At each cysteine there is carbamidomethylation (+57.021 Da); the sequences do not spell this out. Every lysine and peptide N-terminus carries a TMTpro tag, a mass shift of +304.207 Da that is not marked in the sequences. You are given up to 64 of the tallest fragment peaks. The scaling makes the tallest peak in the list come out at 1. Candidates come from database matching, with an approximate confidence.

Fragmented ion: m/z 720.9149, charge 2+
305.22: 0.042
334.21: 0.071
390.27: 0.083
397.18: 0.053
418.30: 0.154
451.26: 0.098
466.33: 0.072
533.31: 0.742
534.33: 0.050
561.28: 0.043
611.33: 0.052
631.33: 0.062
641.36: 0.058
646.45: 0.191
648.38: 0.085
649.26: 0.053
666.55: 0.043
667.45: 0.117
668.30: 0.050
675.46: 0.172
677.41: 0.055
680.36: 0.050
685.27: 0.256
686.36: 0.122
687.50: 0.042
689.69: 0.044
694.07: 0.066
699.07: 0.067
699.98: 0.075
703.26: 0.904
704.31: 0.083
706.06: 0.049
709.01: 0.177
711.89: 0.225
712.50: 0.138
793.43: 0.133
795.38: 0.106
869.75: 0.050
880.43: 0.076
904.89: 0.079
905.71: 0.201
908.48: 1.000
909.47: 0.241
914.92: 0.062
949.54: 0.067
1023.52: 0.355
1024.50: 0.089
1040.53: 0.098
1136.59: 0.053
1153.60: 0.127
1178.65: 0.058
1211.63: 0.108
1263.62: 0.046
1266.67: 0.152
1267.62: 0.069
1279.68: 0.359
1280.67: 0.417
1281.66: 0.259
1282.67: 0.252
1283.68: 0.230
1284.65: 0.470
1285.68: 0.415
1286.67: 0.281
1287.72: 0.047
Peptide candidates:
* LDLFSCLLR	high, 99%
PTMs: only the fixed ones; Error: +1.5 ppm; Share of listed intensity explained: 39%; Bonds covered: 8 of 8; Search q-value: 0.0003; Observed mass: 1439.815 Da
Labelled peaks:
908.48 → y7
533.31 → b2
1023.52 → y8
909.47 → y7 isotope
711.89 → p-H2O^2
646.45 → b3
418.30 → b1
1266.67 → b8
793.43 → b4
1153.60 → b7
795.38 → y6
1040.53 → b6
1024.50 → y8 isotope
648.38 → y5
390.27 → a1
880.43 → b5
1267.62 → b8 isotope
631.33 → y5-NH3
1136.59 → b7-NH3
534.33 → b2 isotope
561.28 → y4

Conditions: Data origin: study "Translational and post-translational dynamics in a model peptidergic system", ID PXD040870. The sample under study is from Rattus norvegicus. Sample details: strain: Sprague Dawley; material: supraoptic nucleus (neuronal cell bodies); group: treatments mixed within TMT plex: control and 48 h water deprivation; fraction: 13. Proteolytic enzyme: trypsin. Fragmentation by CID; spectra measured on Orbitrap Fusion Lumos. MS2 resolution: low (0.5 m/z tolerance).